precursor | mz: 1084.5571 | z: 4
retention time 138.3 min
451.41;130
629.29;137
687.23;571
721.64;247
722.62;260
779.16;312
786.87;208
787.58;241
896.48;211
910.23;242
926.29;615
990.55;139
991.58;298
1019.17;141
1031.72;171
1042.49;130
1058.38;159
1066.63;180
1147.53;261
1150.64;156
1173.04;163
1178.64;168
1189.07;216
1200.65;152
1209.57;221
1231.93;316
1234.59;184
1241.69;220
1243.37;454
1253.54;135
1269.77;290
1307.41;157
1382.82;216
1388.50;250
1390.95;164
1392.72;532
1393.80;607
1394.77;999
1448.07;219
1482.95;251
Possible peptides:
1. (tmtpro)-LK(tmtpro)EMFDAEYDEGESTYFDDLK(tmtpro)GEMQK(tmtpro) | very strong, 99%
PTMs: a TMTpro tag on the N-terminus, a TMTpro tag on K2, a TMTpro tag on K21 and a TMTpro tag on K26; Molecular formula: C168[13C]28H300N34[15N]8O62S2; Theoretical neutral mass: 4334.1757 Da; Precursor mass error: +5.4 ppm; Cleavages seen: 14 of 25; From protein: Ribosome biogenesis protein BMS1 homolog (BMS1, Q14692); Location: 832-857; Taxon: Homo sapiens
Interpreted peaks:
y1 451.41
b5^2 629.29
b6^2 687.23
y7^2 721.64
b7^2 722.62
y8^2 779.16
b8^2 786.87
y5 896.48
y10^2 910.23
b10^2 926.29
b11^2 990.55
y11^2 991.58
b12^2 1019.17
b21^3 1147.53
y15^2 1178.64
b23^3 1209.57
y16^2 1243.37
b19^2 1448.07

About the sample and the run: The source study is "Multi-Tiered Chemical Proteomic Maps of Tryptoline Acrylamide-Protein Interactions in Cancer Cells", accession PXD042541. Organism: Homo sapiens. Proteolytic enzyme: trypsin. Note that fragmentation was by CID. Expect fragment mass errors of up to 0.5 m/z.